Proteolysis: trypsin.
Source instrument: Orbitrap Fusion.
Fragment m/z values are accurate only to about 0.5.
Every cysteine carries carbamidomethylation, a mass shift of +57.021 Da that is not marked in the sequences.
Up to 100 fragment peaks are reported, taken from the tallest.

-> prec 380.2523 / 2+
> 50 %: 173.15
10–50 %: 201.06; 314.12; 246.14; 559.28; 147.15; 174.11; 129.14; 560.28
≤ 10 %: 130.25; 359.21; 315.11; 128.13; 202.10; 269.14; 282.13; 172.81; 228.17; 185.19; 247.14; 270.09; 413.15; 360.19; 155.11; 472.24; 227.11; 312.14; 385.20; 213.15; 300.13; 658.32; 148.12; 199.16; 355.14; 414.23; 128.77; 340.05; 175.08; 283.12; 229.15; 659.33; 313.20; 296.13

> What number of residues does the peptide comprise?
7 amino acid residues.

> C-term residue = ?
Lysine (K)

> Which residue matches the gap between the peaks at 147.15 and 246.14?
Difference 98.99, in line with valine (V) (residue mass 99.07).

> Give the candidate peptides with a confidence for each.
TVSLLVK
P(correct): 0.99

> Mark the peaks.
173.15 → a2
201.06 → b2
246.14 → y2
559.28 → y5
147.15 → y1
129.14 → y1-H2O
359.21 → y3
228.17 → y2-H2O
472.24 → y4

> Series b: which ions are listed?
b2.

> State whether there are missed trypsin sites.
No missed cleavages.

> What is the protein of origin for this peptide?
Chaperonin GroEL 1 (groEL1, Q119S1), residues 122 to 128.

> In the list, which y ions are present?
y1, y2, y3, y4 and y5.